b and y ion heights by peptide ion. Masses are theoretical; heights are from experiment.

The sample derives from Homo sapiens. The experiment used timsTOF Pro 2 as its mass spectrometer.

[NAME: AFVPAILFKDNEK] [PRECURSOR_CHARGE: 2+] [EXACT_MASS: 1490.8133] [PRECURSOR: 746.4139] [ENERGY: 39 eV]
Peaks
Peak: 219.113 / 479 "b2"
Peak: 390.198 / 500 "y3"
Peak: 505.225 / 270 "y4"
Peak: 712.439 / 250 "b7"
Peak: 780.389 / 874 "y6"
Peak: 893.473 / 562 "y7"
Peak: 1006.557 / 229 "y8"
Peak: 1077.594 / 999 "y9"
Peak: 1174.647 / 520 "y10"

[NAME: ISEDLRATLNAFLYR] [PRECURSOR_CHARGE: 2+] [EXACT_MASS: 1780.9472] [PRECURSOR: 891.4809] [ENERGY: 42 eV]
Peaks
Peak: 338.182 / 270 "y2"
Peak: 451.266 / 606 "y3"
Peak: 558.277 / 123 "b5"
Peak: 669.372 / 382 "y5"
Peak: 714.378 / 449 "b6"
Peak: 896.499 / 999 "y7"
Peak: 999.547 / 258 "b9"
Peak: 1068.584 / 292 "y9"
Peak: 1113.590 / 494 "b10"
Peak: 1184.627 / 247 "b11"
Peak: 1331.695 / 449 "b12"
Peak: 1444.779 / 112 "b13"
Peak: 1607.843 / 550 "b14"

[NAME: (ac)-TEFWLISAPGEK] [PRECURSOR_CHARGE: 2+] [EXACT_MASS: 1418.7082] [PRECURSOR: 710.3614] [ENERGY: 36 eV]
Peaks
Peak: 273.108 / 381 "b2"
Peak: 276.155 / 416 "y2"
Peak: 420.177 / 541 "b3"
Peak: 430.230 / 777 "y4"
Peak: 501.267 / 180 "y5"
Peak: 588.299 / 430 "y6"
Peak: 606.256 / 999 "b4"
Peak: 701.383 / 513 "y7"
Peak: 814.467 / 381 "y8"
Peak: 990.493 / 83 "b8"
Peak: 1000.546 / 166 "y9"

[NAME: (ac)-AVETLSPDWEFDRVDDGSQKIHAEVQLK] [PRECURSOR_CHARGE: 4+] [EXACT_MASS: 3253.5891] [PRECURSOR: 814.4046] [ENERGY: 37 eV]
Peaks
Peak: 213.123 / 146 "b2"
Peak: 260.197 / 333 "y2"
Peak: 342.166 / 639 "b3"
Peak: 388.255 / 466 "y3"
Peak: 443.214 / 959 "b4"
Peak: 487.324 / 306 "y4"
Peak: 533.324 / 346 "y9++"
Peak: 616.366 / 333 "y5"
Peak: 640.870 / 480 "y11++"
Peak: 669.380 / 999 "y12++"
Peak: 687.404 / 506 "y6"
Peak: 726.894 / 679 "y13++"
Peak: 824.462 / 320 "y7"
Peak: 937.547 / 280 "y8"
Peak: 1043.040 / 173 "y18++"
Peak: 1065.641 / 160 "y9"
Peak: 1170.531 / 133 "b10"
Peak: 1200.601 / 146 "y20++"
Peak: 1216.074 / 146 "b21++"
Peak: 1284.604 / 293 "b22++"
Peak: 1306.641 / 293 "y22++"
Peak: 1350.157 / 146 "y23++"
Peak: 1406.699 / 293 "y24++"

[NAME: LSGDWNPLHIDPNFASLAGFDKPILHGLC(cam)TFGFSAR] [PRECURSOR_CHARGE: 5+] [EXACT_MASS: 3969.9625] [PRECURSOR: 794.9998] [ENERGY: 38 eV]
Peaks
Peak: 258.145 / 130 "b3"
Peak: 373.172 / 376 "b4"
Peak: 537.278 / 999 "y5"
Peak: 559.251 / 311 "b5"
Peak: 626.798 / 532 "y11++"
Peak: 673.294 / 571 "b6"
Peak: 683.340 / 571 "y12++"
Peak: 785.394 / 545 "y7"
Peak: 788.409 / 260 "y14++"
Peak: 852.456 / 649 "y15++"
Peak: 883.431 / 130 "b8"
Peak: 909.970 / 130 "y16++"
Peak: 945.425 / 130 "y8"
Peak: 983.504 / 610 "y17++"
Peak: 1012.015 / 532 "y18++"
Peak: 1047.533 / 804 "y19++"
Peak: 1058.509 / 130 "y9"
Peak: 1104.075 / 285 "y20++"
Peak: 1115.530 / 285 "y10"
Peak: 1133.574 / 700 "b10"
Peak: 1147.591 / 350 "y21++"
Peak: 1183.110 / 272 "y22++"
Peak: 1248.601 / 311 "b11"
Peak: 1252.589 / 156 "y11"
Peak: 1303.656 / 156 "b24++"
Peak: 1313.665 / 130 "y24++"
Peak: 1365.673 / 311 "y12"
Peak: 1419.705 / 714 "y26++"
Peak: 1478.757 / 298 "y13"
Peak: 1593.795 / 298 "b29++"

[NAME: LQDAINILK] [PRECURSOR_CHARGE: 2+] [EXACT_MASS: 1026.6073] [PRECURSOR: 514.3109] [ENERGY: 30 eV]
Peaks
Peak: 487.324 / 905 "y4"
Peak: 600.408 / 999 "y5"
Peak: 655.341 / 452 "b6"
Peak: 671.445 / 207 "y6"
Peak: 786.472 / 754 "y7"
Peak: 914.531 / 226 "y8"

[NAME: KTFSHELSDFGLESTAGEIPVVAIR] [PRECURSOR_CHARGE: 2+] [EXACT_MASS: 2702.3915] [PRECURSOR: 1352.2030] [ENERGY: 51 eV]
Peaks
Peak: 288.203 / 999 "y2"
Peak: 464.250 / 701 "b4"
Peak: 654.430 / 438 "y6"
Peak: 1212.695 / 350 "y12"
Peak: 1511.843 / 736 "y15"

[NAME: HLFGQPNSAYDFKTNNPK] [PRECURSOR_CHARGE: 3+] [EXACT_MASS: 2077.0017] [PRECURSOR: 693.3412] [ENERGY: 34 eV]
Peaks
Peak: 244.166 / 359 "y2"
Peak: 251.150 / 346 "b2"
Peak: 358.208 / 704 "y3"
Peak: 398.219 / 128 "b3"
Peak: 424.735 / 819 "y7++"
Peak: 441.217 / 474 "b8++"
Peak: 455.240 / 577 "b4"
Peak: 472.251 / 500 "y4"
Peak: 563.780 / 717 "y9++"
Peak: 573.299 / 679 "y5"
Peak: 583.299 / 909 "b5"
Peak: 642.815 / 500 "y11++"
Peak: 680.352 / 128 "b6"
Peak: 701.394 / 307 "y6"
Peak: 748.362 / 295 "y13++"
Peak: 794.394 / 563 "b7"
Peak: 848.462 / 717 "y7"
Peak: 881.426 / 999 "b8"
Peak: 914.437 / 295 "y16++"
Peak: 952.464 / 461 "b9"
Peak: 963.489 / 615 "y8"
Peak: 1126.553 / 128 "y9"
Peak: 1197.590 / 295 "y10"
Peak: 1230.554 / 333 "b11"
Peak: 1284.622 / 128 "y11"
Peak: 1495.718 / 154 "y13"

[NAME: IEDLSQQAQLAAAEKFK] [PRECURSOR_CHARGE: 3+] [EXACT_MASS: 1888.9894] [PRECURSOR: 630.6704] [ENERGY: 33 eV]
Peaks
Peak: 243.134 / 312 "b2"
Peak: 294.181 / 937 "y2"
Peak: 358.161 / 712 "b3"
Peak: 422.276 / 887 "y3"
Peak: 471.245 / 125 "b4"
Peak: 551.319 / 774 "y4"
Peak: 558.277 / 724 "b5"
Peak: 602.838 / 425 "y11++"
Peak: 622.356 / 549 "y5"
Peak: 686.336 / 137 "b6"
Peak: 693.393 / 899 "y6"
Peak: 710.383 / 961 "y13++"
Peak: 764.430 / 799 "y7"
Peak: 814.394 / 300 "b7"
Peak: 824.439 / 137 "y15++"
Peak: 877.514 / 999 "y8"
Peak: 885.431 / 287 "b8"
Peak: 1005.573 / 549 "y9"
Peak: 1076.610 / 125 "y10"
Peak: 1126.574 / 500 "b10"
Peak: 1204.668 / 125 "y11"

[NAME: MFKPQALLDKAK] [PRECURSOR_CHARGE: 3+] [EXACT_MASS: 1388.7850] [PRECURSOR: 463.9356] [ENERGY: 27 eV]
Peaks
Peak: 346.245 / 999 "y3"
Peak: 407.211 / 250 "b3"
Peak: 443.771 / 385 "y8++"
Peak: 461.272 / 114 "y4"
Peak: 492.298 / 958 "y9++"
Peak: 504.264 / 468 "b4"
Peak: 522.781 / 728 "b9++"
Peak: 556.345 / 531 "y10++"
Peak: 574.356 / 125 "y5"
Peak: 632.323 / 146 "b5"
Peak: 687.440 / 343 "y6"
Peak: 703.360 / 114 "b6"
Peak: 758.477 / 229 "y7"
Peak: 886.536 / 281 "y8"
Peak: 983.588 / 104 "y9"

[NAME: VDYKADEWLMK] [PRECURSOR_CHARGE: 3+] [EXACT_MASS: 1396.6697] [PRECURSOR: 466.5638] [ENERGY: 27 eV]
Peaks
Peak: 278.153 / 444 "y2"
Peak: 391.237 / 814 "y3"
Peak: 510.763 / 796 "y8++"
Peak: 577.298 / 462 "b5"
Peak: 649.808 / 684 "y10++"
Peak: 706.359 / 999 "y5"
Peak: 821.386 / 647 "y6"
Peak: 892.423 / 426 "y7"

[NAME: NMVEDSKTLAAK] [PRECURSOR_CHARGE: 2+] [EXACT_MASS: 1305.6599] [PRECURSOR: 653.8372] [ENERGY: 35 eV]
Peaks
Peak: 246.091 / 219 "b2"
Peak: 289.187 / 749 "y3"
Peak: 345.159 / 749 "b3"
Peak: 402.271 / 687 "y4"
Peak: 474.202 / 390 "b4"
Peak: 503.319 / 843 "y5"
Peak: 631.414 / 156 "y6"
Peak: 718.446 / 999 "y7"
Peak: 833.473 / 968 "y8"
Peak: 962.515 / 421 "y9"
Peak: 1018.487 / 359 "b9"
Peak: 1061.584 / 172 "y10"
Peak: 1192.624 / 203 "y11"

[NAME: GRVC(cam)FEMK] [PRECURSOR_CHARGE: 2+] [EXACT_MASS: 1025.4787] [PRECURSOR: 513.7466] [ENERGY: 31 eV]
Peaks
Peak: 278.153 / 209 "y2"
Peak: 313.198 / 513 "b3"
Peak: 407.196 / 200 "y3"
Peak: 473.229 / 869 "b4"
Peak: 554.264 / 478 "y4"
Peak: 620.297 / 400 "b5"
Peak: 714.295 / 87 "y5"
Peak: 749.340 / 999 "b6"
Peak: 813.363 / 295 "y6"
Peak: 880.380 / 304 "b7"

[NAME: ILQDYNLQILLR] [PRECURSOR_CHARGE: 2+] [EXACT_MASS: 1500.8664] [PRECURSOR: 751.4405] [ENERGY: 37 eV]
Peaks
Peak: 227.175 / 589 "b2"
Peak: 288.203 / 807 "y2"
Peak: 355.234 / 154 "b3"
Peak: 401.287 / 320 "y3"
Peak: 470.261 / 999 "b4"
Peak: 514.371 / 602 "y4"
Peak: 642.430 / 371 "y5"
Peak: 747.367 / 333 "b6"
Peak: 755.514 / 320 "y6"
Peak: 869.557 / 884 "y7"
Peak: 988.510 / 141 "b8"
Peak: 1032.620 / 563 "y8"
Peak: 1147.647 / 986 "y9"
Peak: 1275.706 / 922 "y10"